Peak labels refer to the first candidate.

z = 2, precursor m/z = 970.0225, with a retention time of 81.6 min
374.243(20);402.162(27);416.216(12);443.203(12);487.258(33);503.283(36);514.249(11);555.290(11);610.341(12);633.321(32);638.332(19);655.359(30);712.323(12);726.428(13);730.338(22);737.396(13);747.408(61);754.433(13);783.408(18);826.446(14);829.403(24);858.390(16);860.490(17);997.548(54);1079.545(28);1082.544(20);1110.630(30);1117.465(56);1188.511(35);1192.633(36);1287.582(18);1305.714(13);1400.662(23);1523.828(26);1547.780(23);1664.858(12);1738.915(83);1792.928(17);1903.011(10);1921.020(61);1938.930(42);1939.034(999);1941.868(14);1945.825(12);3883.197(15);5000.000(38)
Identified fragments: [(374.24, "y3 +VQK"), (503.28, "y4 +E"), (747.41, "y6 +LM"), (860.49, "y7 +I"), (997.55, "y8 +H"), (1110.63, "y9 +I"), (1523.83, "y13"), (826.45, "y14(2+) +Q"), (1738.92, "y15 +S"), (416.22, "b4"), (487.26, "b5 +A"), (730.34, "b7 +DQ"), (829.40, "b8 +V"), (1079.55, "b10 +IH"), (1192.63, "b11 +I"), (1305.71, "b12 +L"), (783.41, "b14(2+) +ME"), (1664.86, "b15 +V"), (1792.93, "b16 +Q"), (712.32, "b7-H2O"), (1547.78, "b14-H2O"), (1939.03, "parent"), (402.16, "internal SQAD")]
Best match: SLSQADQVIHILMEVQK, 0.99
Mods: none; Molecular formula: C84H143N23O27S; Theoretical neutral mass: 1938.0244 Da; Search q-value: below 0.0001

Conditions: Sample species: Adineta vaga. Experimental condition: material: whole animal soluble protein extract. enzyme=trypsin. MS/MS acquired on timsTOF Pro.